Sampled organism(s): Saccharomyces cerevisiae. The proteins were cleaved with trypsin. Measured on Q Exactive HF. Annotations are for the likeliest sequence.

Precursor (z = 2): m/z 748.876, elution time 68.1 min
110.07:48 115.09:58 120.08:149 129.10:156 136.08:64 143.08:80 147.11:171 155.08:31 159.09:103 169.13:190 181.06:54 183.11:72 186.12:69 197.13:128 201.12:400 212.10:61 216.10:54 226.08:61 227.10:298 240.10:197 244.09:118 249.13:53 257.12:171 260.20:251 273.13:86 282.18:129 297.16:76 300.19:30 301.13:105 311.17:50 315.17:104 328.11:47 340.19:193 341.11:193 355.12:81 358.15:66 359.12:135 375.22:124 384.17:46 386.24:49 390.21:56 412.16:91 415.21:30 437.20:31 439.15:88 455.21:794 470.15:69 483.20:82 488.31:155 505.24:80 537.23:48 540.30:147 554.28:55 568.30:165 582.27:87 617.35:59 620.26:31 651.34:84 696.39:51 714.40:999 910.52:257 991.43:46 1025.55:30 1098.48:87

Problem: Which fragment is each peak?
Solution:
ion	m/z
y1-H2O+	129.10
y1+	147.11
a2+	201.12
y2+	260.20
internal-DDP	328.11
internal-PEL	340.19
internal-QDD	359.12
y3+	375.22
internal-PELD	455.21
y4+	488.31
internal-PELDI	568.30
y5+	617.35
internal-PVPELD	651.34
y6-H2O+	696.39
y6+	714.40
y8+	910.52
b9-H2O+	991.43
y9+	1025.55

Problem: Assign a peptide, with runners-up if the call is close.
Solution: VEQDDPVPELDIK
Estimated probability: 0.99

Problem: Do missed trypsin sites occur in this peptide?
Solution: It has none.

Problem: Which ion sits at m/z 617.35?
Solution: That peak, m/z 617.35, is y5+: the last 5 residues (ELDIK), charge 1+.

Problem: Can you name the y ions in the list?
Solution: y1, y2, y3, y4, y5, y6, y8 and y9.